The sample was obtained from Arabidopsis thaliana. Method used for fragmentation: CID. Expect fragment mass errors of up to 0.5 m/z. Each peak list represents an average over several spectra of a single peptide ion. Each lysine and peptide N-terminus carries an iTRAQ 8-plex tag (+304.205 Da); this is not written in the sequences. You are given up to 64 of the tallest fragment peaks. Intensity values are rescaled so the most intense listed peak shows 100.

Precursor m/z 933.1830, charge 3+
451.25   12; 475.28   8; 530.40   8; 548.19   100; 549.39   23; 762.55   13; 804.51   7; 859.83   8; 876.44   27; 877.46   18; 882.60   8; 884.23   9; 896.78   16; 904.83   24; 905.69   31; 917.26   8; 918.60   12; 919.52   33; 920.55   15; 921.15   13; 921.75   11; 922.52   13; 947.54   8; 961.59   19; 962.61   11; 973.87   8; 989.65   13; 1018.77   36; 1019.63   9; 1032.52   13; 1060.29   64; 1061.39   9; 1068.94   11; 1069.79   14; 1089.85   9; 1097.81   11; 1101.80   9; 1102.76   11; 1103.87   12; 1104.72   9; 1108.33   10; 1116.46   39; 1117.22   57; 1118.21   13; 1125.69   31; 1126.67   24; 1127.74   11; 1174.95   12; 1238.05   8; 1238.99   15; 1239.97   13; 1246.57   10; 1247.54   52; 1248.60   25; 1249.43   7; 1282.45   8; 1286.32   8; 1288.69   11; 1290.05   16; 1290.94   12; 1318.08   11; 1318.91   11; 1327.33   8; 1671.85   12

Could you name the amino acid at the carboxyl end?
Residue: lysine (K).

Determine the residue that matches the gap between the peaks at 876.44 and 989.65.
Observed 113.21, residue mass 113.08, matched to leucine or isoleucine (L/I).

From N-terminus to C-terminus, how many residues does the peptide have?
It has 19 residues.

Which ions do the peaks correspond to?
ion	m/z
y2	548.19
b16-H2O^2	1060.29
b17-H2O^2	1116.46
b15^2	1018.77
b6	919.52
b17^2	1125.69
y5	876.44
b13^2	904.83
b14^2	961.59
y5 13C	877.46
b6 13C	920.55
b7	1032.52
y4	762.55
y6	989.65
y1	451.25
b12	1671.85
y16^2	1097.81
b16^2	1068.94
b2	475.28
b9	1282.45
y2-H2O	530.40
b5	804.51

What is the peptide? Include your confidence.
GIESLDLSYNQFHLNTIPK, secure, 99%

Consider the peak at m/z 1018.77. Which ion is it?
The peak at m/z 1018.77 is assigned to b15^2, which represents the first 15 residues (GIESLDLSYNQFHLN), charge 2+.

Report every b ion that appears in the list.
b2, b5, b6, b7, b9, b12, b13, b14, b15, b16 and b17.

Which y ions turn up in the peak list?
y1, y2, y4, y5, y6 and y16.